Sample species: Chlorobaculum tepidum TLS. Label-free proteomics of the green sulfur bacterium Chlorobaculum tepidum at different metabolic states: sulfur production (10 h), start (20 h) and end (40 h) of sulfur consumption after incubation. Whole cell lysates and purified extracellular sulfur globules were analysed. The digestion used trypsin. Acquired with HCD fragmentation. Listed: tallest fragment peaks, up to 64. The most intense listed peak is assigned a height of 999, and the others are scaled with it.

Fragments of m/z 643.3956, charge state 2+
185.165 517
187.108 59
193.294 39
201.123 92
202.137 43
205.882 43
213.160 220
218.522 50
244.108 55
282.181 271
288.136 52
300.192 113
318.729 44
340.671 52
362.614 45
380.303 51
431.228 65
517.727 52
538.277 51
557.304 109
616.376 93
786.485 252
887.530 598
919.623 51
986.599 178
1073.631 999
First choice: VISVTGINILTR
ID confidence: 0.90
Formula: C57H104N16O17; Matched intensity: 81%; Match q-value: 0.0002; Protein: Multidrug resistance protein, AcrB/AcrD family (CT1287, Q8KCX0); Position in protein: 611-622; Measured neutral mass: 1284.777 Da; Order not shown by the fragments: V1-I2, G6-I7, N8-R12
Peak assignments:
a2 185.165
internal SV 187.108
internal IS 201.123
b2 213.160
b3-H2O 282.181
b3 300.192
y5 616.376
y7 786.485
y8 887.530
y9 986.599
y10 1073.631